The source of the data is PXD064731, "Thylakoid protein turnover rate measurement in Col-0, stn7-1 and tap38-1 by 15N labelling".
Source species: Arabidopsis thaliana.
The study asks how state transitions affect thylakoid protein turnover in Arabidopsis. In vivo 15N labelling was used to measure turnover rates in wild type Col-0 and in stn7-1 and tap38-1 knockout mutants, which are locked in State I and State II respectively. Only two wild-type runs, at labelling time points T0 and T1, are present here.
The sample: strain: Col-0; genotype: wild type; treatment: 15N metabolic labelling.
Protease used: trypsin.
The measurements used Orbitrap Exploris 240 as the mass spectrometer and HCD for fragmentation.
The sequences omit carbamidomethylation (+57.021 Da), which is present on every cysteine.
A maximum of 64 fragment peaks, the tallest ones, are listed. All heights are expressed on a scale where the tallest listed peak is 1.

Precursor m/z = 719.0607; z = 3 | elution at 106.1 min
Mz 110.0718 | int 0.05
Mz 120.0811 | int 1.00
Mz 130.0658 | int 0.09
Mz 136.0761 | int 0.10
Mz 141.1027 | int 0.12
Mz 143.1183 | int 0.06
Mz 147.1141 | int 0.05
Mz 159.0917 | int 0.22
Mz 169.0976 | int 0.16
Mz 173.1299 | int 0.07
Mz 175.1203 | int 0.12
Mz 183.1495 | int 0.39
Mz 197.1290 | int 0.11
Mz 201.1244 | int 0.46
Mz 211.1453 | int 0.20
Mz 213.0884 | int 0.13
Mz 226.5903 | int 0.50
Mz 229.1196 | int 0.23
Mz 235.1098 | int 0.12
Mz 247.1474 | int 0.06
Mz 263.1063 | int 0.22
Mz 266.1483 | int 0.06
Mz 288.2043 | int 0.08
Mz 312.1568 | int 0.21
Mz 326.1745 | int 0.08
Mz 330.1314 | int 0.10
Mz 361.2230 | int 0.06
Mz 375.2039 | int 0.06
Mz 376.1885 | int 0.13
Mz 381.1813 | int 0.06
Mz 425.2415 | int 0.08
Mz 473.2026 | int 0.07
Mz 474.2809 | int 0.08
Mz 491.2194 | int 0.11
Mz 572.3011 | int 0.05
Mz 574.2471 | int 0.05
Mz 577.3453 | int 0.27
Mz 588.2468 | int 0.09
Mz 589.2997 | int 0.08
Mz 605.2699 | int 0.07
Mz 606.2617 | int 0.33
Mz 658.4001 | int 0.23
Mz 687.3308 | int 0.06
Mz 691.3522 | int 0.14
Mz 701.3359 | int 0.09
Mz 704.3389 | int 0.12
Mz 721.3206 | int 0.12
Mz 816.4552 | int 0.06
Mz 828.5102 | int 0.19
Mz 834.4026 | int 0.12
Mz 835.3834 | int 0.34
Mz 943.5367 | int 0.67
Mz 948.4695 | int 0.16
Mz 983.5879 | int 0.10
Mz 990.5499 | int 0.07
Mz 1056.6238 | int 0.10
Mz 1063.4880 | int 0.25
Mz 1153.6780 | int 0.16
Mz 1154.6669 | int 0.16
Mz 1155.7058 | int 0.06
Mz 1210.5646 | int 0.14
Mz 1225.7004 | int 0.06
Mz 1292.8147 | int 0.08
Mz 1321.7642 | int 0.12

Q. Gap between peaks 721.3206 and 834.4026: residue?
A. Peak-to-peak difference 113.0820; matches leucine or isoleucine (L/I), residue mass 113.0841.

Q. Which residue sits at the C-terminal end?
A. Arginine, R.

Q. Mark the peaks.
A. 120.08 is immonium F; 159.09 is immonium W; 175.12 is y1; 235.11 is a2; 263.11 is b2; 266.15 is PAP internal; 288.20 is y2; 312.16 is PDV internal; 326.17 is PLN(+0.98) internal; 425.24 is PDVL internal; 577.35 is y10(2+); 658.40 is y5; 721.32 is b6; 816.46 is y15-NH3(2+); 828.51 is y7; 834.40 is b7; 943.54 is y8; 1056.62 is y9; 1153.68 is y10; 1321.76 is y12

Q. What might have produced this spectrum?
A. FDFPDVLPAPLN(+0.98)GIWAILR
Chance of being right: 99%
Runners-up: none in contention

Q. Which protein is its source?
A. 15-cis-phytoene desaturase, chloroplastic/chromoplastic (PDS, Q07356), residues 190 to 208 (not unique: other genes encoding it, 2).

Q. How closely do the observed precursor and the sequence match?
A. Computed m/z 719.0577, giving +4.1 ppm error.

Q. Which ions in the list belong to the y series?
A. y1, y2, y5, y7, y8, y9, y10 and y12.